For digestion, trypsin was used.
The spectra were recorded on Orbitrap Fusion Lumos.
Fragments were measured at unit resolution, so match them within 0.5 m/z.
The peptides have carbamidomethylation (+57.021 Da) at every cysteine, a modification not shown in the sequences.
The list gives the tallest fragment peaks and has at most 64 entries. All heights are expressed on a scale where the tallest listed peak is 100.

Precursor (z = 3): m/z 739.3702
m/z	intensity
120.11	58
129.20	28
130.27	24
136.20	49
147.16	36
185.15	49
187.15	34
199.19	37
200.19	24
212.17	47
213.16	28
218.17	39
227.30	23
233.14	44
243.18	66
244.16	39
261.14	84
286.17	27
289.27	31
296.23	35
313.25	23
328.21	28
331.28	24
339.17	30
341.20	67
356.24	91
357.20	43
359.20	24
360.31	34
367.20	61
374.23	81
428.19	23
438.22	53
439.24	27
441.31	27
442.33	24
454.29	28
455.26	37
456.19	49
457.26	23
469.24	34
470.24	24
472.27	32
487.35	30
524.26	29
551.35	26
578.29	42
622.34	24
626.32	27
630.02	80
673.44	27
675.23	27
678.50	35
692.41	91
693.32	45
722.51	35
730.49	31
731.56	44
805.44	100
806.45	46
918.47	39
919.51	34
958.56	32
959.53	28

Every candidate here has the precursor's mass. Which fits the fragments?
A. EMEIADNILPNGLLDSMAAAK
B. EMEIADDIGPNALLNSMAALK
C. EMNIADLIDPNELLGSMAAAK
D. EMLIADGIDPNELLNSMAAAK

D, peptide EMLIADGIDPNELLNSMAAAK.

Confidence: near certain, 99%
Identified fragments:
y1-H2O	129.20
y1	147.16
y2	218.17
a2	233.14
b2	261.14
y3	289.27
y4	360.31
b3	374.23
b4-H2O	469.24
b4	487.35
y10(2+)	524.26
y6	578.29
y12(2+)	630.02
b6	673.44
y7	692.41
y7 isotope	693.32
b7	730.49
y8	805.44
y8 isotope	806.45
y9	918.47
b9	958.56